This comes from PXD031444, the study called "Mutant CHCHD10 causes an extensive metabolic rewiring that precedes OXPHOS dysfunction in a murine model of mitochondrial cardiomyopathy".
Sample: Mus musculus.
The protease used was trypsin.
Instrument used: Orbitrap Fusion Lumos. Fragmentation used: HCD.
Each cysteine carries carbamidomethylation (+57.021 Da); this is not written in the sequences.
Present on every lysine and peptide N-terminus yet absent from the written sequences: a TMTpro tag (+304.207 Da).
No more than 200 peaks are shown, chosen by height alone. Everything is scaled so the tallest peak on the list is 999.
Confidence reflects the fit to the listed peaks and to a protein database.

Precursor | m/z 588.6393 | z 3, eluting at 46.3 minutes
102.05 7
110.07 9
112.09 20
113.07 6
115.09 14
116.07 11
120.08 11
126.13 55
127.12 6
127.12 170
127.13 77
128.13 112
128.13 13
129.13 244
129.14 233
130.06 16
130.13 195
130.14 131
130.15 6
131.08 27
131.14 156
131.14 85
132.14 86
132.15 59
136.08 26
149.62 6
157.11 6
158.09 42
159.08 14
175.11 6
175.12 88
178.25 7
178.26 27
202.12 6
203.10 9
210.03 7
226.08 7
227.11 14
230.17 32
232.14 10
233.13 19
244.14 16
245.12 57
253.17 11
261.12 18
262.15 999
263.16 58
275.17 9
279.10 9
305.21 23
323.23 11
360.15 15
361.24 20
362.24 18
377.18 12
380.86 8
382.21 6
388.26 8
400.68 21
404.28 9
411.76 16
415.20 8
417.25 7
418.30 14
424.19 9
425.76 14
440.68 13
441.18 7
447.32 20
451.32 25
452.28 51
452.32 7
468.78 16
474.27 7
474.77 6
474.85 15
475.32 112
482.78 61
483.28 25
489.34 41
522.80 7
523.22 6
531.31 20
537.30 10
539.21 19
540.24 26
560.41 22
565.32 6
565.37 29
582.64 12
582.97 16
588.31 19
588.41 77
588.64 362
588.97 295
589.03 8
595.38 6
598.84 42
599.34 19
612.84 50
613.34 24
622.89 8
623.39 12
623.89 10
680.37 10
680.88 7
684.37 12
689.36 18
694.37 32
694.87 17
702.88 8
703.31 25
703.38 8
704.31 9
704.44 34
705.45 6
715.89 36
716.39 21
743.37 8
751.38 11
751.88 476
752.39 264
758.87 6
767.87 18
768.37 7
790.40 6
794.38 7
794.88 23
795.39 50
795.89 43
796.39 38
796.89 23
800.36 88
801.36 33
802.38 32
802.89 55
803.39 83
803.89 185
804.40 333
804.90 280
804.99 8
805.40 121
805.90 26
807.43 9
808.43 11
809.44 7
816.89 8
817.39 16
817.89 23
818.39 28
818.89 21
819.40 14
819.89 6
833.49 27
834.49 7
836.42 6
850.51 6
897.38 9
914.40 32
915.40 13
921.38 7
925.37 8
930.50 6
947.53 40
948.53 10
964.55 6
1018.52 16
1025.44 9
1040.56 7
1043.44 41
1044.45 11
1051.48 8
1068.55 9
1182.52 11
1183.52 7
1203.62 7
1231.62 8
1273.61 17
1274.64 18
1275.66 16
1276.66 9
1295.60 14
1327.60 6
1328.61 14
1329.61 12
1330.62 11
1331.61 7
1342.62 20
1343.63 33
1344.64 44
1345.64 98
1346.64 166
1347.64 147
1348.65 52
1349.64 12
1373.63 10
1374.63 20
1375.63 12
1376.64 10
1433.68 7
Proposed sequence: FLRENPYYDSR
Confidence: 99%
Mods: only the fixed ones | Calculated mass: 1762.8963 Da | Error: -0.1 ppm | Neutral mass: 1762.896 Da | Order not fixed by the main ion series: none
Fragment assignments:
262.15: y2
751.88: b9++
588.64: prec+++
588.97: prec+++ M+1
752.39: b9++ M+1
129.13: tag reporter
129.14: tag reporter
130.13: tag reporter
127.12: tag reporter
131.14: tag reporter
130.14: tag reporter
128.13: tag reporter
175.12: y1
800.36: y6
132.14: tag reporter
131.14: tag reporter
127.13: tag reporter
482.78: b5++
132.15: tag reporter
263.16: y2 M+1
245.12: y2-NH3
126.13: tag reporter
452.28: b1
612.84: b7++
158.09: y1-NH3
1043.44: y8
947.53: b5-NH3
704.44: b3-NH3
801.36: y6 M+1
694.37: b8++
914.40: y7
565.37: b2
833.49: b4-NH3
540.24: y4
136.08: immonium Y
483.28: b5++ M+1
703.31: y5
613.34: b7++ M+1
305.21: intact tag
400.68: y6++
361.24: b3++
112.09: immonium R-NH3
531.31: b6++
539.21: int. PYYD
233.13: int. PY-CO
261.12: int. PY
694.87: b8++ M+1
244.14: y2-H2O
582.97: prec-NH3+++
360.15: y3-NH3
1295.60: y10-NH3
425.76: b4++
128.13: tag reporter
915.40: y7 M+1
377.18: y3
582.64: prec-H2O+++
120.08: immonium F
1182.52: y9-NH3
1044.45: y8 M+1
948.53: b5-NH3 M+1
424.19: int. PYY
897.38: y7-NH3
1025.44: y8-H2O
704.31: y5 M+1
279.10: int. YD
743.37: b9-NH3++
102.05: immonium E
417.25: b4-NH3++
834.49: b4-NH3 M+1
1183.52: y9-NH3 M+1
474.27: b5-NH3++
522.80: b6-NH3++
130.15: tag reporter
523.22: y4-NH3
964.55: b5
127.12: tag reporter
850.51: b4
157.11: y1-H2O
705.45: b3-NH3 M+1
474.77: b5-NH3++ M+1